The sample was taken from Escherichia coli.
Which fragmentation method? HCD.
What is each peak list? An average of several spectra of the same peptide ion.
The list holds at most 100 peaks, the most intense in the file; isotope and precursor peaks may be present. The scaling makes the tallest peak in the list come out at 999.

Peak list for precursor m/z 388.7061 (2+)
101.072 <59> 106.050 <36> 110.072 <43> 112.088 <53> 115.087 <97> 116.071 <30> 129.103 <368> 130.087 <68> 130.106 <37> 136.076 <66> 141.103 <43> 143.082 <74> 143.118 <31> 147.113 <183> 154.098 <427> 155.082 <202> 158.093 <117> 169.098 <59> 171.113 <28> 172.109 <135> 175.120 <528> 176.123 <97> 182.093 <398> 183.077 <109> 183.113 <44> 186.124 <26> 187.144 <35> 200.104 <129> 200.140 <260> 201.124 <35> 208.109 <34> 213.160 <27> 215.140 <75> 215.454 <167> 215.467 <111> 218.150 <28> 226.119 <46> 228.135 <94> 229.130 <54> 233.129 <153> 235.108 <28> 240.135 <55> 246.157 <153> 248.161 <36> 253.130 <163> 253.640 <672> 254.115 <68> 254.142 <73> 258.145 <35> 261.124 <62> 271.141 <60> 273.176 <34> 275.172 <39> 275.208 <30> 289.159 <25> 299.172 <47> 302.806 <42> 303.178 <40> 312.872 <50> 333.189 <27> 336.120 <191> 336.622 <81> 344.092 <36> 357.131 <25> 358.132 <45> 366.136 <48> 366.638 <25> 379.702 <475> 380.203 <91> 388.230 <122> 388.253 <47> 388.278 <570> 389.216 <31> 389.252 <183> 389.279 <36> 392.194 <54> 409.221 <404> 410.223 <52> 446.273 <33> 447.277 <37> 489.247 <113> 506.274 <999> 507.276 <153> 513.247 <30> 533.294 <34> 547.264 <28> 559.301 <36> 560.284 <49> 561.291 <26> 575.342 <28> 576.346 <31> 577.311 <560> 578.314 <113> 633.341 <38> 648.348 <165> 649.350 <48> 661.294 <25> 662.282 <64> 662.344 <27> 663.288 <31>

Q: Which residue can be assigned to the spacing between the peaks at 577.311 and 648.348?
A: Delta = 71.037; match: alanine (A) (residue mass 71.037).

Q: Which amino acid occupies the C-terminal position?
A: That is arginine (R).

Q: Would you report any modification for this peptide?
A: Modifications to report: none.

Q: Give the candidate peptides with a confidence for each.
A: QAAPYAR - 0.99

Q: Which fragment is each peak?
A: 101.072 a1, 112.088 immonium R-NH3, 115.087 int(AA-CO), 136.076 immonium Y, 141.103 int(AP-CO), 143.082 int(AA), 158.093 y1-NH3, 169.098 int(AP), 172.109 a2, 175.120 y1, 176.123 y1 isotope, 182.093 b2-H2O, 183.077 b2-NH3, 200.104 b2, 229.130 y2-NH3, 233.129 int(PY-CO), 235.108 int(YA), 240.135 int(AAP), 246.157 y2, 253.130 b3-H2O, 253.640 y4^2, 254.115 b3-NH3, 254.142 y4^2 isotope, 261.124 int(PY), 271.141 b3, 289.159 y5^2, 379.702 parent-H2O^2, 380.203 parent-H2O^2 isotope, 392.194 y3-NH3, 409.221 y3, 410.223 y3 isotope, 489.247 y4-NH3, 506.274 y4, 507.276 y4 isotope, 513.247 b5-H2O, 560.284 y5-NH3, 561.291 y5-NH3 isotope, 577.311 y5, 578.314 y5 isotope, 648.348 y6, 649.350 y6 isotope

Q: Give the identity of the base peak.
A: Identity of m/z 506.274: y4 - the last 4 residues (PYAR), charge 1+.

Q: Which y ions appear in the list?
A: y1, y2, y3, y4, y5 and y6.